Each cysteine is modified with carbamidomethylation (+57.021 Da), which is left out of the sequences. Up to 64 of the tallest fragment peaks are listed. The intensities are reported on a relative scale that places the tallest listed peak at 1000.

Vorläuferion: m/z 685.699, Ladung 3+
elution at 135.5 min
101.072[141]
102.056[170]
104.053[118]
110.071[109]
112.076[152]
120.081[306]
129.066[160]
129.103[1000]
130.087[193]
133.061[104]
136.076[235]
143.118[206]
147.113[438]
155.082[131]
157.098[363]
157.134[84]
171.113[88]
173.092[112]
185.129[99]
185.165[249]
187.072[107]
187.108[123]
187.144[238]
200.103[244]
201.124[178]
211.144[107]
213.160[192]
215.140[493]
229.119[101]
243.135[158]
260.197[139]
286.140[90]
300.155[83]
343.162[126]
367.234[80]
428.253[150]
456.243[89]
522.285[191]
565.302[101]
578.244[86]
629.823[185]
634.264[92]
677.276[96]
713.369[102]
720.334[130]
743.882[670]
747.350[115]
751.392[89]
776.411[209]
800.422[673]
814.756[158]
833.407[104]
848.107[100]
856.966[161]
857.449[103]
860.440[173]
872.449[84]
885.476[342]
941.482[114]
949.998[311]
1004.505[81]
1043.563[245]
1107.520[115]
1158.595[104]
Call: GVEGLIDIENPN(+0.98)RVAQTTK
Match probability: 35%
Not ruled out: GVEGLIDIEN(+0.98)PNRVAQTTK [25%]; GVEGLIDIENPNRVAQ(+0.98)TTK [25%]
Organism: Homo sapiens
Measured neutral mass: 2054.075 Da
Assignments for the first candidate: imm Q 101.072; imm E 102.056; a2 129.103; y1-NH3 130.087; int. GL-CO 143.118; y1 147.113; b2 157.098; int. GL 171.113; int. EG 187.072; int. AQ 200.103; int. VE-CO 201.124; int. IE-CO 215.140; int. VE 229.119; int. IE 243.135; b3 286.140; int. EGL 300.155; b4 343.162; a5 428.253; b5 456.243; y10²⁺ 565.302; y11²⁺ 629.823; y13²⁺ 743.882; y14²⁺ 800.422; y15²⁺ 856.966; y16²⁺ 885.476; y17-NH3²⁺ 941.482; y17²⁺ 949.998

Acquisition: This sample is of Homo sapiens origin. Sample conditions: material: colorectal tissue, microdissected cells (FFPE); clinical group: cancer. The peptides come from proteins digested with trypsin. Frag. method: HCD.